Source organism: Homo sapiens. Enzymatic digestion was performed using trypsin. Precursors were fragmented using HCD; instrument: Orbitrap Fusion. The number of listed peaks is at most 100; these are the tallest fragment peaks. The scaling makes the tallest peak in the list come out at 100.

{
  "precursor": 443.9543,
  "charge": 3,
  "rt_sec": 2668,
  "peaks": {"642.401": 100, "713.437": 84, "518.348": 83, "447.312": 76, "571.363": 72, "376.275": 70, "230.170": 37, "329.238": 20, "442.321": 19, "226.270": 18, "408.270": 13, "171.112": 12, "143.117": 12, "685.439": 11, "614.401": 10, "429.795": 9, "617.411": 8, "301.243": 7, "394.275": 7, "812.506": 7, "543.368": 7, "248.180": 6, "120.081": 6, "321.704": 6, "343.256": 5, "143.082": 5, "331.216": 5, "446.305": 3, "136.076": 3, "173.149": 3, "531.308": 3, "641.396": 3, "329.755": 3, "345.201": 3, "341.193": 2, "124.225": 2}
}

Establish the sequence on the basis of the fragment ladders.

With a charge of 3+, the precursor at m/z 443.9543 amounts to 1328.841 Da as a neutral molecule.

y series, read from the C-terminus, starting from water plus a proton (19.018):
y1 376.275: +357.257 = K(+229.16)
y2 447.312: +71.037 = A
y3 518.348: +71.036 = A
y4 617.411: +99.063 = V
What remains between the final y ion and the whole peptide (MH+)? 712.44 = residues left unassigned

We read the b series from the N-terminus, starting from a proton (1.007):
b1 329.238: +328.231 = V with the terminal +229.16
b2 442.321: +113.083 = L/I
b3 571.363: +129.042 = E
b4 642.401: +71.038 = A
b5 713.437: +71.036 = A
b6 812.506: +99.069 = V
From the last b ion to the whole peptide (MH+, less water): 499.33 = residues left unassigned

The matching peptide is (tmt)-VLEAAVAAK(tmt); 1328.843 Da is its calculated mass. The masses do not tell L from I, so that choice is not read from the ladders.

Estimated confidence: 0.99
Ion assignments:
b4	642.401
b5	713.437
y3	518.348
y2	447.312
b3	571.363
y1	376.275
cleaved tag	230.170
b1	329.238
b2	442.321
AV internal	171.112
AV-CO internal	143.117
a5	685.439
a4	614.401
y4	617.411
a1	301.243
b6	812.506
a3	543.368
AA internal	143.082